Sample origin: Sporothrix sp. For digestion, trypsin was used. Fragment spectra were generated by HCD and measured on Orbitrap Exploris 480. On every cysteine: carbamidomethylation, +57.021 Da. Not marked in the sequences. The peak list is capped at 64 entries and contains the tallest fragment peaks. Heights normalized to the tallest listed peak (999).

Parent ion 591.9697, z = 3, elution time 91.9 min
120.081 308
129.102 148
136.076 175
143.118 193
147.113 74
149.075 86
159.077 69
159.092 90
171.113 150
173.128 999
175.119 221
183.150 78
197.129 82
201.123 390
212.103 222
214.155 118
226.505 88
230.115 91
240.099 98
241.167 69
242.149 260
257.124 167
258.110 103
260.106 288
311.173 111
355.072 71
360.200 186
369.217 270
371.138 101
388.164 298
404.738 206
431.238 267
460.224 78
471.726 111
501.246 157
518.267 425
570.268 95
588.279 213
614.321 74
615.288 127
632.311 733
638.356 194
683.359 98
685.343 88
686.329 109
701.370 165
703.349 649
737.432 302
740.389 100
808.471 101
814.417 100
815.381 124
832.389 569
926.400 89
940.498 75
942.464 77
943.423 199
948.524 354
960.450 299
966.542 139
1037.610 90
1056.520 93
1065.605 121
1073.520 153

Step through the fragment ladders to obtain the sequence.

The precursor, m/z 591.9697 with charge state 3+, has neutral mass 1772.887 Da.

The y-ion series, read from the C-terminus, with a start of 19.018 (water plus a proton):
y1 175.119: +156.101 = R
y3 360.200: +185.081 = maybe A + N, or G + Q; order not shown
y4 431.238: +71.038 = A
y5 518.267: +87.029 = S
y6 632.311: +114.044 = N
y7 703.349: +71.038 = A
y8 832.389: +129.040 = E
y9 960.450: +128.061 = Q
y10 1073.520: +113.070 = L/I
Gap between the last y ion and the whole peptide (MH+): 700.37 = an open gap

In the b series, reading runs from the N-terminus and begins at a proton (1.007):
b2 201.123: +200.116 = maybe L/I + S, or T + V; order not shown
b4 460.224: +259.101 = maybe C(+57.02) + V, or M + Q; order not shown
b5 588.279: +128.055 = Q
b6 701.370: +113.091 = L/I

Together the steps give [200.116][259.101]QLLQEANSA[185.081]R, with each open stretch written as its mass. I and L are not distinguished.

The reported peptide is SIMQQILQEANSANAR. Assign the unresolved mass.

Gap 200.116 -> SI (200.116)
Gap 259.101 -> MQ (259.099)
Gap 185.081 -> NA (185.080)
Its calculated mass is 1772.884 Da, and the precursor gives 1772.887.

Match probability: 0.99
Marked peaks:
a2	173.13
y6	632.31
y7	703.35
y8	832.39
y5	518.27
b2	201.12
y9	960.45
int MQQ	388.16
int MQ	260.11
y4	431.24
int QI	242.15
y1	175.12
b5	588.28
y9-NH3	943.42
y3	360.20
int QQ	257.12
b6	701.37
y5-NH3	501.25
y10	1073.52
y6-NH3	615.29
int QI-CO	214.16
y9-H2O++	471.73
y7-NH3	686.33
int QE	258.11
int QE-H2O	240.10
b6-H2O	683.36
b5-H2O	570.27
y10-NH3	1056.52
int QE-CO	230.12
y7-H2O	685.34
b4	460.22
int SA	159.08